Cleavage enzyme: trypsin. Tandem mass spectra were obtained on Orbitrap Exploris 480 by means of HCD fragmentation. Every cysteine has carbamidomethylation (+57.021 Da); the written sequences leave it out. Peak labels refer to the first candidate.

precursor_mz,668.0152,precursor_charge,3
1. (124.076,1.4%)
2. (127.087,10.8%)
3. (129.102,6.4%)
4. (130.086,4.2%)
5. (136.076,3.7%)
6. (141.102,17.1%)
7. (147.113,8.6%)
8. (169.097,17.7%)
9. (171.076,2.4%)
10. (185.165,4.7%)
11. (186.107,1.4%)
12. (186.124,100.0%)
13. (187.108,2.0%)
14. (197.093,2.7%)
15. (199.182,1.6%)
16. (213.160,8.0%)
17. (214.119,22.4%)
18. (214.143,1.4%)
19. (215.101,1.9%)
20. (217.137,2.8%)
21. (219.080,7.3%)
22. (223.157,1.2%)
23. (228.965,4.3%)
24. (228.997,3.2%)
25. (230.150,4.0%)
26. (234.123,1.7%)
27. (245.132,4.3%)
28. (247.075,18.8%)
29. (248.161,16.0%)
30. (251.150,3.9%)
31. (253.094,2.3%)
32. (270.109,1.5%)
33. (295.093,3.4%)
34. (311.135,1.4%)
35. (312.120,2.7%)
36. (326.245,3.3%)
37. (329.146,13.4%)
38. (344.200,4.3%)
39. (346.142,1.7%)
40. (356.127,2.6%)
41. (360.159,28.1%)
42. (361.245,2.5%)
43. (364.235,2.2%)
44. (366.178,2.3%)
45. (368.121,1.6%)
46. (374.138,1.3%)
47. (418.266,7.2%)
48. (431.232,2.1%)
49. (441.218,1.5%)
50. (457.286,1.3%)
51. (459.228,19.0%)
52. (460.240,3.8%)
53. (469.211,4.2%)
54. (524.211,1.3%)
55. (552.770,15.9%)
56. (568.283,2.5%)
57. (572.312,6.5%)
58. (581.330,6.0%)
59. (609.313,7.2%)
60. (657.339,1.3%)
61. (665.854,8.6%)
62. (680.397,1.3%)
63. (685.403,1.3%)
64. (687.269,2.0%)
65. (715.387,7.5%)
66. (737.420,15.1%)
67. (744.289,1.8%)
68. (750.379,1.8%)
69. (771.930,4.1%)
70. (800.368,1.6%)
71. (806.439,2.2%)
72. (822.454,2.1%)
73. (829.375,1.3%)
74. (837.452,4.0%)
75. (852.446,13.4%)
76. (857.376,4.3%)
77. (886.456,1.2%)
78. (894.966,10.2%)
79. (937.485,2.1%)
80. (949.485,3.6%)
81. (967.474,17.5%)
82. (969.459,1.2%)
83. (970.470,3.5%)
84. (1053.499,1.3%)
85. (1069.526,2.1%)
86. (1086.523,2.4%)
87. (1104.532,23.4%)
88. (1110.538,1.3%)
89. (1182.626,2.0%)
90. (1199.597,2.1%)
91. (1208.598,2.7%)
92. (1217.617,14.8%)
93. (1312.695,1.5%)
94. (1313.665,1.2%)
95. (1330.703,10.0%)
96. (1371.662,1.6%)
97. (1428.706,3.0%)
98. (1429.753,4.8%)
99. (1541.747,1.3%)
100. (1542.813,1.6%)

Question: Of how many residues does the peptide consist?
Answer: 18 residues.

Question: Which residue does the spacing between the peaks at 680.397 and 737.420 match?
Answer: Peak-to-peak difference 57.023; matches glycine (G), residue mass 57.021.

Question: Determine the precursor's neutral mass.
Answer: With 1.00728 as the proton mass, (m/z − 1.00728) × 3 = 2001.024 Da.

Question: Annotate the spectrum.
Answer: 147.11 y1+, 248.16 y2+, 361.25 y3+, 418.27 y4+, 581.33 y5+, 680.40 y6+, 737.42 y7+, 852.45 y8+, 967.47 y9+, 1104.53 y10+, 552.77 y10++, 1217.62 y11+, 609.31 y11++, 1330.70 y12+, 665.85 y12++, 715.39 y13++, 771.93 y14++, 837.45 y15++, 894.97 y16++, 214.12 b2+, 329.15 b3+, 129.10 y1-H2O+, 130.09 y1-NH3+, 230.15 y2-H2O+, 1086.52 y10-H2O+, 1199.60 y11-H2O+, 1312.70 y12-H2O+, 1313.67 y12-NH3+, 657.34 y12-NH3++, 886.46 y16-NH3++, 197.09 b2-NH3+, 311.14 b3-H2O+, 312.12 b3-NH3+, 186.12 a2+, 185.17 internal LV-CO, 187.11 internal VD-CO, 213.16 internal LV, 215.10 internal VD, 217.14 internal ML-CO, 219.08 internal DM-CO, 223.16 internal LH-CO, 245.13 internal ML, 247.08 internal DM, 251.15 internal LH, 253.09 internal HD, 326.25 internal LVI, 344.20 internal MLV, 346.14 internal VDM, 360.16 internal DML, 364.24 internal ILH, 366.18 internal LHD, 368.12 internal HDN[Deamidated], 457.29 internal MLVI, 459.23 internal VDML, 136.08 immonium Y

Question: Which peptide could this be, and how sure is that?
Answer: NVDMLVILHDN[Deamidated]GVYGLTK
Certainty: very strong

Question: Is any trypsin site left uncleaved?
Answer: The peptide contains none.